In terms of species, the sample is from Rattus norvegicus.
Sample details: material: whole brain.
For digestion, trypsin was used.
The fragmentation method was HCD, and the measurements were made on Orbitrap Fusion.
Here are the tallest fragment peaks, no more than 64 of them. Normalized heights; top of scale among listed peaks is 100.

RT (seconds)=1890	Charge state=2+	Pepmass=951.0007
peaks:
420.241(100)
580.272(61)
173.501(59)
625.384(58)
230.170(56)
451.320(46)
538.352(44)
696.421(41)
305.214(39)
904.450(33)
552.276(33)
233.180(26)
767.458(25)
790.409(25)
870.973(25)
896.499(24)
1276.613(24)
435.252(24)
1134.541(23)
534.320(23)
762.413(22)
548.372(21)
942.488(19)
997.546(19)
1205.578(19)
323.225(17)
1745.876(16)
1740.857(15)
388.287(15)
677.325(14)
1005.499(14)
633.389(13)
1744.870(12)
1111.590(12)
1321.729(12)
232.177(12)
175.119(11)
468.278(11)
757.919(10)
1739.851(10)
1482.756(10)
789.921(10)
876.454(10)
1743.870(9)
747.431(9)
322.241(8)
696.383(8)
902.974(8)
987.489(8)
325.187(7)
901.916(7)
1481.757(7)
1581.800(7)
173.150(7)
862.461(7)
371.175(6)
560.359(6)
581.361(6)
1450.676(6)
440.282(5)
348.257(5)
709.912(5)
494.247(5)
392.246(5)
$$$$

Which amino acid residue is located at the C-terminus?
That is lysine (K).

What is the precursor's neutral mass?
The expression (m/z − 1.00728) × 2 evaluates to 1899.987 Da.

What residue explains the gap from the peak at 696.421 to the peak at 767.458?
The observed gap, 71.037, agrees with the residue mass of alanine (A), 71.037.

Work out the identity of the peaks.
451.32 -> y1; 538.35 -> y2; 625.38 -> y3; 696.42 -> y4; 767.46 -> y5; 896.50 -> y6; 997.55 -> y7; 1111.59 -> y8; 1321.73 -> y10; 1481.76 -> y11; 420.24 -> b1; 580.27 -> b2; 677.33 -> b3; 790.41 -> b4; 904.45 -> b5; 1005.50 -> b6; 1134.54 -> b7; 1205.58 -> b8; 1276.61 -> b9; 1450.68 -> b11; 987.49 -> b6-H2O; 392.25 -> a1; 552.28 -> a2; 762.41 -> a4; 876.45 -> a5; 942.49 -> precursor-NH3++; 325.19 -> internal PLN; 371.18 -> internal C[Carbamidomethyl]PL; 305.21 -> tag ion; 1482.76 -> y11 isotope

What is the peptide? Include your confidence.
* [TMTpro]-DC[Carbamidomethyl]PLNTEAASSK[TMTpro] 99%

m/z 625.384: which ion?
m/z 625.384 = y3; the last 3 residues (SSK), charge 1+.

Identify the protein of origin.
AP-1 complex subunit beta-1 (Ap1b1, P52303), residues 868 to 879.

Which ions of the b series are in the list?
b1, b2, b3, b4, b5, b6, b7, b8, b9 and b11.

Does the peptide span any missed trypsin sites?
There are none.